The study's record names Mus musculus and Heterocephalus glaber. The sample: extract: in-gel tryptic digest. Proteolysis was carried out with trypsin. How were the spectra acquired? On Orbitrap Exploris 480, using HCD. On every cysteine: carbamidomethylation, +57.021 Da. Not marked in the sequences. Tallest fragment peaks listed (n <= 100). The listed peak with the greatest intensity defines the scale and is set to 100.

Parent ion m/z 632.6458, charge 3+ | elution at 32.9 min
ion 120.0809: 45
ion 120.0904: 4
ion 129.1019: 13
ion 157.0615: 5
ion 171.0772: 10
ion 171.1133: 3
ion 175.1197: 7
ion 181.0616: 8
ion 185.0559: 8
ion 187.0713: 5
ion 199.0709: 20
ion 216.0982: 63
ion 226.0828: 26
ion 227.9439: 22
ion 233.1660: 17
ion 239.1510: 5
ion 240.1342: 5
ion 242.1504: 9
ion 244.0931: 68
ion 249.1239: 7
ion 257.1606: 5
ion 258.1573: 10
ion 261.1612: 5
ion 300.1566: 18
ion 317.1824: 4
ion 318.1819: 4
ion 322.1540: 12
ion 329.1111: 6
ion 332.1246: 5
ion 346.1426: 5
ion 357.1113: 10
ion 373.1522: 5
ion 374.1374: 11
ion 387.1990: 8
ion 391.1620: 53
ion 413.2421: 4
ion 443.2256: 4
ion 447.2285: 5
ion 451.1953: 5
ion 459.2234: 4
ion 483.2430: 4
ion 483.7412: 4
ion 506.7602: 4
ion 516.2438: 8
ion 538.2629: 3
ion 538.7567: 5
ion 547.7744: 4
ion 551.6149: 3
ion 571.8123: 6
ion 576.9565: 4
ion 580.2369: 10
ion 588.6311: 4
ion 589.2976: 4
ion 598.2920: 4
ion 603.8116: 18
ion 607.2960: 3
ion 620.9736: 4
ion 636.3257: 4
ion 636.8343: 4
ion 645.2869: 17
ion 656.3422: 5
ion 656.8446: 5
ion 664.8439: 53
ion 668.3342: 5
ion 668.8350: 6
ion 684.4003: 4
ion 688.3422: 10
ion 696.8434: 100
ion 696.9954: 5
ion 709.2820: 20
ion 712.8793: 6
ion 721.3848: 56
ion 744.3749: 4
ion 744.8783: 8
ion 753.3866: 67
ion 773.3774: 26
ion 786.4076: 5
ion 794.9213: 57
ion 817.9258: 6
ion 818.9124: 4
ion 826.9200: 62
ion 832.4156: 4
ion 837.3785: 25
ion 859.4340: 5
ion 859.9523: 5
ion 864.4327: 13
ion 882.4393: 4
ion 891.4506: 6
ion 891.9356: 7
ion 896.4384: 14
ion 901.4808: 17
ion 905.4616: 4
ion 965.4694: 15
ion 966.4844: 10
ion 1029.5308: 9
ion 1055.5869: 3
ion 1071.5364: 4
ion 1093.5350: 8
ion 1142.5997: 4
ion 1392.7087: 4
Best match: NEFLGELQKKEEEM[Oxidation]R
Match confidence: 99%
Other candidates: none
PTMs: oxidation on M14 | Chemical formula: C80H130N22O29S | Precursor mass error: +3.2 ppm | Explained intensity: 77% | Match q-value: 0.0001
Peaks accounted for: 120.08 immonium F, 171.11 internal LG, 175.12 y1, 187.07 internal GE, 216.10 a2, 226.08 b2-18, 233.17 internal FL-28, 242.15 internal LQ, 244.09 b2, 257.16 internal QK, 258.16 y2-64, 261.16 internal FL, 300.16 internal LGE, 318.18 internal FLG, 322.15 y2, 346.14 y5-18^2, 373.15 b3-18, 374.14 b3-17, 387.20 y3-64, 391.16 b3, 413.24 internal LGEL, 451.20 y3, 483.24 y7^2, 483.74 y7^2 M+1, 516.24 y4-64, 538.26 y8-18^2, 538.76 y8-17^2, 551.61 y13^3, 571.81 y9-64^2, 580.24 y4, 603.81 y9^2, 645.29 y5-64, 664.84 y11-64^2, 668.33 y10^2, 668.84 y10^2 M+1, 696.84 y11^2, 709.28 y5, 721.38 y12-64^2, 744.37 y12-18^2, 744.88 y12-17^2, 753.39 y12^2, 773.38 y6-64, 794.92 y13-64^2, 826.92 y13^2, 837.38 y6, 882.44 y14-18^2, 891.45 y14^2, 901.48 y7-64, 965.47 y7, 1029.53 y8-64, 1093.54 y8